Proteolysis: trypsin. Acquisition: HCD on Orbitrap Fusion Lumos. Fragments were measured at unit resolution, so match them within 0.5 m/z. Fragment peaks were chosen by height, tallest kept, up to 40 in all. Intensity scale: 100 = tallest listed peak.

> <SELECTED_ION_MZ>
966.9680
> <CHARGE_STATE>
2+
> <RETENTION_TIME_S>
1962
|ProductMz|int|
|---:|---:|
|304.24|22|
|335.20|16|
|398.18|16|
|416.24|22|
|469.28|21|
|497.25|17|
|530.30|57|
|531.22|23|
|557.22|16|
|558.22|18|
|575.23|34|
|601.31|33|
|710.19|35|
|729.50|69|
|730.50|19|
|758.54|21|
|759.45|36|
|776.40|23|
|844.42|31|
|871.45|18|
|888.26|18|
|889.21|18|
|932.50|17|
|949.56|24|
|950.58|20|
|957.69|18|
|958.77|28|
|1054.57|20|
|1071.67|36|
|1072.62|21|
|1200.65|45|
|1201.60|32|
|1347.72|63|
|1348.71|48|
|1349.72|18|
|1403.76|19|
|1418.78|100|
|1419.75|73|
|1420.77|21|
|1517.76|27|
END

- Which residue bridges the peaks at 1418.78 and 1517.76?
  Here the gap is 98.98, a match for valine (V) with its residue mass of 99.07.

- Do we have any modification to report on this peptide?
  No modification to report.

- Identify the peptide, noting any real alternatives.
  - GTGEAVAFENIDKAPEER (very high)

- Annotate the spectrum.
  304.24 -> y2+ | 530.30 -> y4+ | 601.31 -> y5+ | 729.50 -> y6+ | 844.42 -> y7+ | 957.69 -> y8+ | 1071.67 -> y9+ | 1200.65 -> y10+ | 1347.72 -> y11+ | 1418.78 -> y12+ | 710.19 -> y12++ | 1517.76 -> y13+ | 759.45 -> y13++ | 888.26 -> y16++ | 416.24 -> b5+ | 1403.76 -> b14+ | 1054.57 -> y9-NH3+ | 398.18 -> b5-H2O+ | 497.25 -> b6-H2O+ | 531.22 -> y4+ iso1 | 730.50 -> y6+ iso1 | 1072.62 -> y9+ iso1 | 1201.60 -> y10+ iso1 | 1348.71 -> y11+ iso1 | 1419.75 -> y12+ iso1

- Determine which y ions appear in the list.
  y2, y4, y5, y6, y7, y8, y9, y10, y11, y12, y13 and y16.

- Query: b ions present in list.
  b5 and b14.

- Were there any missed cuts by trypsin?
  1 missed: after K13.